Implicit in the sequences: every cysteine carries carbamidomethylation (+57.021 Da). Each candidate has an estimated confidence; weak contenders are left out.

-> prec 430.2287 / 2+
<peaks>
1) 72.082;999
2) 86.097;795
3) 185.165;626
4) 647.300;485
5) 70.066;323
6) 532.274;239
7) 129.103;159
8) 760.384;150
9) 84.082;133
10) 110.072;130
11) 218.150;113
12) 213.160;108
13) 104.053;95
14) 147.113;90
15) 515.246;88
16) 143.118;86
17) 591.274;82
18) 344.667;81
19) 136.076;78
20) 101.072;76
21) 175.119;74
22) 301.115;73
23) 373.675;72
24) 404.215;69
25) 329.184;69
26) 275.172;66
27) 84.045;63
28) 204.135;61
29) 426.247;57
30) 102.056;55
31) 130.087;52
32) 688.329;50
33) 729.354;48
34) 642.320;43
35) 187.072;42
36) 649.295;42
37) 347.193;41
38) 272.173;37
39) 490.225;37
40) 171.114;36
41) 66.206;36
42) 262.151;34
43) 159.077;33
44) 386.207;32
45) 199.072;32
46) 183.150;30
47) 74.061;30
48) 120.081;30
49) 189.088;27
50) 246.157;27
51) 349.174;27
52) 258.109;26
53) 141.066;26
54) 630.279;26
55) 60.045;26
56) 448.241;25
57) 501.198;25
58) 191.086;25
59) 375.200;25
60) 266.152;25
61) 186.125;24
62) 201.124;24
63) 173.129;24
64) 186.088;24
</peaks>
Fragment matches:
| m/z | ion |
|---|---|
| 147.113 | y1 +K |
| 218.150 | y2 +A |
| 347.193 | y3 +E |
| 532.274 | y5 +GQ |
| 647.300 | y6 +D |
| 760.384 | y7 +L |
| 213.160 | b2 +VL |
| 129.103 | y1-H2O |
| 130.087 | y1-NH3 |
| 201.124 | y2-NH3 |
| 329.184 | y3-H2O |
| 515.246 | y5-NH3 |
| 630.279 | y6-NH3 |
| 185.165 | a2 |
| 186.088 | internal GQ |
| 258.109 | internal QE |
| 301.115 | internal DGQ |
| 72.082 | imm(V) |
| 84.045 | imm(E-H2O) |
| 84.082 | imm(K-NH3) |
| 86.097 | imm(L/I) |
| 101.072 | imm(Q) |
| 102.056 | imm(E) |
Matches:
1. VLDGQEAK (0.98)
Modified residues: none | Precursor mass error: -2.1 ppm | Share of listed intensity explained: 68% | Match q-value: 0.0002 | Source protein: Methylglutaconyl-CoA hydratase, mitochondrial (Auh, Q9JLZ3) | Taxon: Mus musculus | Residues whose order the peaks leave open: G4-Q5

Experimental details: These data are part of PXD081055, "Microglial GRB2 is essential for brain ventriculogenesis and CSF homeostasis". Sample from Mus musculus. The sample: material: whole brain; genotype: wild type (Grb2 fl/fl control). enzyme=trypsin. Fragment spectra were generated by HCD and measured on Q Exactive Plus.